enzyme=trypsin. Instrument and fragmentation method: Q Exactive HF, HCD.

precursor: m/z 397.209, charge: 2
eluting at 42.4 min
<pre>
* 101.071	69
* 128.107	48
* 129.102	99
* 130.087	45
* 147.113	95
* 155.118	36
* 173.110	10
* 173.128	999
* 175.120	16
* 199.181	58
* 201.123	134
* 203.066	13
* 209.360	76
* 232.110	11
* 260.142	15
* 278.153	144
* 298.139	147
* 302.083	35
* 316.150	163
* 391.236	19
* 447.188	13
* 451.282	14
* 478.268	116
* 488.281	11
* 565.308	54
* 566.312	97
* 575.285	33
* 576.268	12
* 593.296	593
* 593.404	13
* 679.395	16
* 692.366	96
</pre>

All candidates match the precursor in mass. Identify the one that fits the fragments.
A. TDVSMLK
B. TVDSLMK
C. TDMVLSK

Option B.

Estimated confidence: 99%
Marked peaks: 173.128 (a2), 593.296 (y5), 316.150 (b3), 298.139 (b3-H2O), 278.153 (y2), 201.123 (b2), 478.268 (y4), 129.102 (y1-H2O), 692.366 (y6), 147.113 (y1), 130.087 (y1-NH3), 575.285 (y5-H2O), 391.236 (y3), 260.142 (y2-H2O), 447.188 (internal-DSLM), 203.066 (internal-DS), 576.268 (y5-NH3)